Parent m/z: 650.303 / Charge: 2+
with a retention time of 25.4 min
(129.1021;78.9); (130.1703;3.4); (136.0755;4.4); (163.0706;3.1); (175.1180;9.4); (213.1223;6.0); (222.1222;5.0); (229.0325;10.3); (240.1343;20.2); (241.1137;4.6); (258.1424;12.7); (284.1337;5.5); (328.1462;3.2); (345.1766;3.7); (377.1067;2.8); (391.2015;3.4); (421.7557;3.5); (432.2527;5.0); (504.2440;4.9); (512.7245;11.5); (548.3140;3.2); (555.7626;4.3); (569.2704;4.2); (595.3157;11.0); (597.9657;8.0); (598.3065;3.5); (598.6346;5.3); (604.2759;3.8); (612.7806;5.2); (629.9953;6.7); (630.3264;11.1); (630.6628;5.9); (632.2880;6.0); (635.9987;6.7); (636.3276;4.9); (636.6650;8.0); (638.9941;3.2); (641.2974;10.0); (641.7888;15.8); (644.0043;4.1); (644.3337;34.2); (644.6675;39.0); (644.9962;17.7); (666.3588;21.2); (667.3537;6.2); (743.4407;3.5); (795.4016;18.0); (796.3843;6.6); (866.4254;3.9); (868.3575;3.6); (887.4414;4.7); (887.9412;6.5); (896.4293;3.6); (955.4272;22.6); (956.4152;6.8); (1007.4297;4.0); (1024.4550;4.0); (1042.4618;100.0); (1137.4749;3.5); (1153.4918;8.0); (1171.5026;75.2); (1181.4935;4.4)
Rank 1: KESC(+57.02)EAYRLSG (0.99)
PTMs: carbamidomethylation on C4
Formula: C53H86N16O20S
Matched intensity: 51%
Cleavages seen: 10 of 10
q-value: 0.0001
Interpreted peaks: 136.0755 immonium Y | 163.0706 y_2 | 240.1343 b_2-H2O | 241.1137 b_2-NH3 | 258.1424 b_2 | 328.1462 b_3-NH3 | 345.1766 b_3 | 432.2527 y_4 | 512.7245 b_8 2+ | 569.2704 b_9 2+ | 595.3157 y_5 | 604.2759 b_10-NH3 2+ | 612.7806 b_10 2+ | 641.2974 precursor-H2O 2+ | 641.7888 precursor-NH3 2+ | 666.3588 y_6 | 795.4016 y_7 | 868.3575 b_7 | 955.4272 y_8 | 1007.4297 b_8-NH3 | 1024.4550 b_8 | 1042.4618 y_9 | 1153.4918 y_10-H2O | 1171.5026 y_10

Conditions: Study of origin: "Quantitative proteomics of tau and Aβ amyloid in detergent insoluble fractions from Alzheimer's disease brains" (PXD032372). Species of origin: Homo sapiens. Sample conditions: material: frontal cortex; clinical group: Alzheimer's disease. The digestion used Lys-N. Fragment spectra were generated by HCD and measured on Orbitrap Eclipse.